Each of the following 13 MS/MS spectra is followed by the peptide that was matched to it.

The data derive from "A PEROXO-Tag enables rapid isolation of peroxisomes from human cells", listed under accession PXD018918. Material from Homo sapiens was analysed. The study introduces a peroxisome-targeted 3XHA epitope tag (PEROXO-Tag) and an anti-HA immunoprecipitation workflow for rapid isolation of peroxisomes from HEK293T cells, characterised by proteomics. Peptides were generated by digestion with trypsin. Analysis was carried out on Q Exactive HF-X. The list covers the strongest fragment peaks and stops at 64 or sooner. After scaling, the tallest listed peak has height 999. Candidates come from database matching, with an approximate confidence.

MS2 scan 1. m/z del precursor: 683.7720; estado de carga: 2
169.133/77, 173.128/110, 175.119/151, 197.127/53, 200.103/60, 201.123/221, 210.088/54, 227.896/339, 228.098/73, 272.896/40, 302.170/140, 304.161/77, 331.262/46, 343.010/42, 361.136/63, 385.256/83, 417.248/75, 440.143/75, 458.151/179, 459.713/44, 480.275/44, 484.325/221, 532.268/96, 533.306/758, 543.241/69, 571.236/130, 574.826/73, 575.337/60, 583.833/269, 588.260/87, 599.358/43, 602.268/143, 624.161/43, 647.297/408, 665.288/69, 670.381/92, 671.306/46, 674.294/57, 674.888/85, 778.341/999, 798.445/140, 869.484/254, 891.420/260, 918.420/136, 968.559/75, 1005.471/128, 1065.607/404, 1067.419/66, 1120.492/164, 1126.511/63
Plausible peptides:
#1 GAGNC(mmts)PEC(mmts)GTPLR (prob. 0.90)
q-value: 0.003
Organism: Homo sapiens
Residues the ladder does not order: G1-N4, P6-T10, P11-L12
Peak labels:
y1 175.12
y3 385.26
y8++ 459.71
y8 918.42
y9 1067.42

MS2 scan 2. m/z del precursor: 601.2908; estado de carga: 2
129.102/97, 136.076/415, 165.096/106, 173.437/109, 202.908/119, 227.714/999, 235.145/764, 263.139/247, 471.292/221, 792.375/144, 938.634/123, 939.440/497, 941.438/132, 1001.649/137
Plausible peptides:
#1 YVFC(mmts)TAPINK (prob. 0.90)
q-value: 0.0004
Organism: Homo sapiens
Residues the ladder does not order: Y1-V2, C4-A6, P7-K10
Peak labels:
y1-H2O 129.10
imm. Y 136.08
a2 235.15
b2 263.14
y4 471.29
y7 792.38
y8 939.44

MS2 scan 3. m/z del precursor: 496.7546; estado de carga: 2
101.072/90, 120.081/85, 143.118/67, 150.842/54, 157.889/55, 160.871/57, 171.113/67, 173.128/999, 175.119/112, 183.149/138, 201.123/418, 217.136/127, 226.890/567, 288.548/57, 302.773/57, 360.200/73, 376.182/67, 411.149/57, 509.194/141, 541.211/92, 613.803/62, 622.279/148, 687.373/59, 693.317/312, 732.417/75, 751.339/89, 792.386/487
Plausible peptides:
#1 TVVALC(mmts)GQR (prob. 0.99)
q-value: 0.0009
Organism: Homo sapiens
Residues the ladder does not order: T1-V2, G7-Q8
Peak labels:
imm. Q 101.07
int. VA-CO 143.12
int. VA 171.11
a2 173.13
y1 175.12
b2 201.12
y3 360.20
y4 509.19
y5 622.28
y6 693.32
y7 792.39

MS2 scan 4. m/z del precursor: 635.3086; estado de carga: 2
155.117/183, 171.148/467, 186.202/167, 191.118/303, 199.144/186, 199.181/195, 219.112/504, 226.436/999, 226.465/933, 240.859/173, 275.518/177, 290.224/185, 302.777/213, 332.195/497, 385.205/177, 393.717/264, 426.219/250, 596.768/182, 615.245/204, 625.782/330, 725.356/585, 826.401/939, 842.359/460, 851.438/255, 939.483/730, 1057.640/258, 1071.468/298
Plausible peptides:
#1 VVTQNIC(mmts)QYR (prob. 0.90)
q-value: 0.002
Organism: Homo sapiens
Residues the ladder does not order: T3-Q4, N5-I6, C7-R10
Peak labels:
a2 171.15
b2 199.14
y4 615.25
y6 842.36
y8 1071.47

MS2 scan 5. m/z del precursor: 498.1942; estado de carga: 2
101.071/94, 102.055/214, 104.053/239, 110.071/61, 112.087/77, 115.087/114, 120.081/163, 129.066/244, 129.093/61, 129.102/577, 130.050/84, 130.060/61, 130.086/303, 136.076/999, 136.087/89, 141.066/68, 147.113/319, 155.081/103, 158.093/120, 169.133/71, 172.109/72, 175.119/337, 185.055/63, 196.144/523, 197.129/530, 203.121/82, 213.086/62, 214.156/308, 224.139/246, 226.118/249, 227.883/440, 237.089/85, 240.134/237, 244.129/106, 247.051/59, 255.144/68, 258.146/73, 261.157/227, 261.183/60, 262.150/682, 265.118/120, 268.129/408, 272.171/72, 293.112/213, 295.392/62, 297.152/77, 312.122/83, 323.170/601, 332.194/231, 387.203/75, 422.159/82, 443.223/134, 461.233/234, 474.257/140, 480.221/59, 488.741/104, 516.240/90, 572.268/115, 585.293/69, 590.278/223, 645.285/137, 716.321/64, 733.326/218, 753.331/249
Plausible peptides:
#1 (pyro)-QEM(ox)M(ox)ENAK (prob. 0.85)
#2 (pyro)-QEM(ox)M(ox)EANK (prob. 0.05)
The order of two neighbouring residues is in doubt.
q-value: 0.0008
Organism: Homo sapiens
Residues the ladder does not order: Q1-M4, N6-A7
Peak labels for the leading candidate:
imm. Q 101.07
imm. E 102.06
imm. M 104.05
y1-H2O 129.10
y1-NH3 130.09
y1 147.11
a2 213.09
y3 332.19
y4-H2O 443.22
y4 461.23

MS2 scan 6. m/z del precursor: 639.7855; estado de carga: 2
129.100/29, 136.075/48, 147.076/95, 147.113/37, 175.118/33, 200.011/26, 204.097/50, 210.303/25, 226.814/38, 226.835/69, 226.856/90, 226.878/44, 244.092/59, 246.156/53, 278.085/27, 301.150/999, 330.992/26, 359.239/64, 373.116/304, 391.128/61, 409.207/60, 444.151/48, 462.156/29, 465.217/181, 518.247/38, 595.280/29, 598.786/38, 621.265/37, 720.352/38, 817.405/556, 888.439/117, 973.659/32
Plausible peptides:
#1 ENM(ox)APANSEATK (prob. 0.90)
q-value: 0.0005
Organism: Homo sapiens
Residues the ladder does not order: E1-N2, A6-T11
Peak labels:
y1 147.11
b2 244.09
b3-H2O 373.12
b3 391.13
y8++ 409.21
b4-H2O 444.15
y10++ 518.25
y7 720.35
y8 817.41
y9 888.44

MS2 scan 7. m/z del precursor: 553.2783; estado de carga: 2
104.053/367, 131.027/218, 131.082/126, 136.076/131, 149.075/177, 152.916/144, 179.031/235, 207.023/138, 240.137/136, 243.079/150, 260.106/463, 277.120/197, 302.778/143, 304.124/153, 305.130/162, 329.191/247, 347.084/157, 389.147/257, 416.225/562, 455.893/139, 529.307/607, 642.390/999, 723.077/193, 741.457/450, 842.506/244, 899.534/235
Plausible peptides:
#1 GC(mmts)GTVLLSGPR (prob. 0.99)
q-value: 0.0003
Organism: Homo sapiens
Residues the ladder does not order: G1-C2, G9-R11
Peak labels:
a2 179.03
b2 207.02
y3 329.19
b4-H2O 347.08
y4 416.23
y5 529.31
y6 642.39
y7 741.46
y8 842.51
y9 899.53

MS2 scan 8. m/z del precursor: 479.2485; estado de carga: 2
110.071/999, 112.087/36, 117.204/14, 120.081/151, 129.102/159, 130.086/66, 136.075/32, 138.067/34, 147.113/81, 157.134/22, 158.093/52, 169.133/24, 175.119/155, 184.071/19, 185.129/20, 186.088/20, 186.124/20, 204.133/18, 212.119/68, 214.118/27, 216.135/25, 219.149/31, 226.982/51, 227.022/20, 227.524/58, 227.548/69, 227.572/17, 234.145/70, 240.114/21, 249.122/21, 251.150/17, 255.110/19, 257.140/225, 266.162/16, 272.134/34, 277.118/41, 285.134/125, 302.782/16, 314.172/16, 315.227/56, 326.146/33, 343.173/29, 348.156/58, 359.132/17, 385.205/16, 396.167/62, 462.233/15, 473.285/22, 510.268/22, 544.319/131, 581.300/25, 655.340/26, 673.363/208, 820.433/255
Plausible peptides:
#1 HFEALANR (prob. 0.99)
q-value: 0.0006
Organism: Homo sapiens
Residues the ladder does not order: L5-N7
Peak labels:
imm. H 110.07
imm. R-NH3 112.09
imm. F 120.08
int. AL-CO 157.13
y1-NH3 158.09
y1 175.12
int. AL 185.13
int. AN 186.09
int. FE-CO 249.12
a2 257.14
y2-NH3 272.13
int. FE 277.12
b2 285.13
int. EAL 314.17
y3-NH3 343.17
int. FEA 348.16
int. EALA 385.21
b3-H2O 396.17
y4 473.29
y5 544.32
y6 673.36
y7 820.43

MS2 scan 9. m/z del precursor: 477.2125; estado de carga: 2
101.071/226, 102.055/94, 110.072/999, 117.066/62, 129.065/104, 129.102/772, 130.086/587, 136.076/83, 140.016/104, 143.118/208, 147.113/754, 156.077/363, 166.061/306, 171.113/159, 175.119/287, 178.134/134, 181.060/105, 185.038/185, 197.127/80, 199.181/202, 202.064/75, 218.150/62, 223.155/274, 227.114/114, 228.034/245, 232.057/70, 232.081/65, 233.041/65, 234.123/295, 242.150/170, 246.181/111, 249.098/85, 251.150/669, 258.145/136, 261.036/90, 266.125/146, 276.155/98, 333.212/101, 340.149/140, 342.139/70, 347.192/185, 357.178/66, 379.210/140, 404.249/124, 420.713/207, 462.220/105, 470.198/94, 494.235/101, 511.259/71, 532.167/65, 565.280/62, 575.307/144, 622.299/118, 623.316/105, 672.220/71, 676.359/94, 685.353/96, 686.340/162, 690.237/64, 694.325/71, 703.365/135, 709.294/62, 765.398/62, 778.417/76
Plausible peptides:
#1 QC(mmts)GSQASVK (prob. 0.99)
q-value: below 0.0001
Organism: Homo sapiens
Residues the ladder does not order: Q1-C2, G3-Q5
Peak labels:
a1 101.07
y1-H2O 129.10
y1-NH3 130.09
y1 147.11
y2 246.18
y5-NH3++ 258.15
b2-NH3 261.04
y3 333.21
y4 404.25
b5-H2O 532.17
y7 676.36
b7-H2O 690.24

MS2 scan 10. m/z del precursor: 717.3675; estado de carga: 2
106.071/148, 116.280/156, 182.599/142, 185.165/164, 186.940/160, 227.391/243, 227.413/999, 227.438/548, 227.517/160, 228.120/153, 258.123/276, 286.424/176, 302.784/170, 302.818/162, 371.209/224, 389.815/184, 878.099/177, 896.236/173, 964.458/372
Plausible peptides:
#1 AWLVSSGC(mmts)PLQVK (prob. 0.90)
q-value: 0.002
Organism: Homo sapiens
Residues the ladder does not order: A1-W2, S5-K13
Peak labels:
b2 258.12
b3 371.21
y9 964.46

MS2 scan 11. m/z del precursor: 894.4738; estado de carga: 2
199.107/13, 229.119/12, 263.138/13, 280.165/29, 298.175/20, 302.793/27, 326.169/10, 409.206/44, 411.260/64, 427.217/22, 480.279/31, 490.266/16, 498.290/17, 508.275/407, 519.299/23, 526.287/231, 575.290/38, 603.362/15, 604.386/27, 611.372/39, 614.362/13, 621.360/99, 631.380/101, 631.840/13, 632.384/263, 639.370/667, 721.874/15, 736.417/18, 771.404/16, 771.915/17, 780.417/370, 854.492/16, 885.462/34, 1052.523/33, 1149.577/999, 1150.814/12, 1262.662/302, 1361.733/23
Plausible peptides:
#1 DLPTVLPPGFTIGAIC(mmts)K (prob. 0.90)
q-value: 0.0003
Organism: Homo sapiens
Residues the ladder does not order: D1-L2, P8-K17
Peak labels:
int. PT 199.11
b2 229.12
a3 298.18
b3 326.17
b4-H2O 409.21
int. LPTV 411.26
b4 427.22
a5 498.29
b5-H2O 508.28
b5 526.29
y11++ 575.29
a6 611.37
b6-H2O 621.36
y12++ 631.84
b6 639.37
b7 736.42
y15-H2O++ 771.40
y15-NH3++ 771.92
y15++ 780.42
parent-H2O++ 885.46
y10 1052.52
y11 1149.58
y12 1262.66
y13 1361.73

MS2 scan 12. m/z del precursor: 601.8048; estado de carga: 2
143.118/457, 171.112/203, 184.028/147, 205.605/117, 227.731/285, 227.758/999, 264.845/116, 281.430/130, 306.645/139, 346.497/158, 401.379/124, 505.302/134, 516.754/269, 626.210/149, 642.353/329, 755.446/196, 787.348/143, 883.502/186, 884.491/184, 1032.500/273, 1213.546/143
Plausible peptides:
#1 GLC(mmts)GAIHSSIAK (prob. 0.90)
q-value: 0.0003
Organism: Homo sapiens
Residues the ladder does not order: G1-L2, G4-A5, S8-K12
Peak labels:
a2 143.12
b2 171.11
y5 505.30
y10++ 516.75
y6 642.35
y7 755.45
y9 883.50
y10 1032.50

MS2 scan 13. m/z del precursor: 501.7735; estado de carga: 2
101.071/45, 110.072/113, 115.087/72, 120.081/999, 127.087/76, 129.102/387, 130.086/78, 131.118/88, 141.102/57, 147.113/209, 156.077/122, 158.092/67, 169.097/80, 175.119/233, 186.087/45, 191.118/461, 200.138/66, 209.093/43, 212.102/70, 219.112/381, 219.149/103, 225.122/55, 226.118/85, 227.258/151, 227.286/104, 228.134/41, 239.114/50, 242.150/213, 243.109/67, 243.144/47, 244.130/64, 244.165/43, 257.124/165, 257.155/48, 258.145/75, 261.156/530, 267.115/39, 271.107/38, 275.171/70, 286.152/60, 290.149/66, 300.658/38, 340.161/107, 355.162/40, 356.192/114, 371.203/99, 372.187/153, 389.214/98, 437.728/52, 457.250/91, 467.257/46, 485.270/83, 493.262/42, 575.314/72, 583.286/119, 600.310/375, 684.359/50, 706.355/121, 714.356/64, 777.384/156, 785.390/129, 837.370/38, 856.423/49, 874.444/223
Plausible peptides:
#1 KPAMTTPTR (prob. 0.90)
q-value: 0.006
Organism: Homo sapiens
Residues the ladder does not order: P2-A3, T5-T8
Peak labels:
y1-NH3 158.09
y1 175.12
y3-NH3 356.19
y8++ 437.73
parent-NH3++ 493.26
y5 575.31
y6 706.36
y8 874.44